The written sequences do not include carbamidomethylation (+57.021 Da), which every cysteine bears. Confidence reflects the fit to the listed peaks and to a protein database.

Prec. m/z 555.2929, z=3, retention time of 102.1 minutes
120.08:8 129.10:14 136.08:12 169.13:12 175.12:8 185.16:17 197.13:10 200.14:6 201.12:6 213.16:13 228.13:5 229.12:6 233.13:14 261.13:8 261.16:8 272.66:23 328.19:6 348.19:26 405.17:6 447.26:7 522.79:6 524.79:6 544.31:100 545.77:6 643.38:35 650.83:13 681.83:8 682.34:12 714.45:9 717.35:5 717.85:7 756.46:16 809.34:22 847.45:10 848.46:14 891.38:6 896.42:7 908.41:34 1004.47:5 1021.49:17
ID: SKNNSYDVIVPVSGGK
Assignment confidence: strong, 90%
Mods: none; Formula: C72H118N20O25; Calculated mass: 1662.8577 Da; Intensity explained: 71%; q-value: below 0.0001; Measured neutral mass: 1662.857 Da; Stretches of unproven order: S1-D7, G14-K16
Peak labels: [(544.31, "y6"), (643.38, "y7"), (908.41, "b8"), (348.19, "y4"), (272.66, "y6++"), (809.34, "b7"), (1021.49, "b9"), (185.16, "internal-VI-CO"), (756.46, "y8"), (129.10, "y1-H2O"), (213.16, "internal-VI"), (136.08, "Imm-Y"), (169.13, "internal-VP-CO"), (197.13, "internal-VP"), (261.16, "y3"), (447.26, "y5"), (891.38, "b8-NH3"), (328.19, "internal-DVI"), (405.17, "b7++"), (1004.47, "b9-NH3")]

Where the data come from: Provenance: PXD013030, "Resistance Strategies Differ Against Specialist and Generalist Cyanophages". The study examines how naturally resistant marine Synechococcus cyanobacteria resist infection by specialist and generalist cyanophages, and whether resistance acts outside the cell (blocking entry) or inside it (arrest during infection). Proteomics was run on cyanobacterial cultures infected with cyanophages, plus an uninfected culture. Sample details: organism: Synechococcus; treatment: uninfected. Digested with trypsin. Instrument and fragmentation method: Q Exactive, HCD.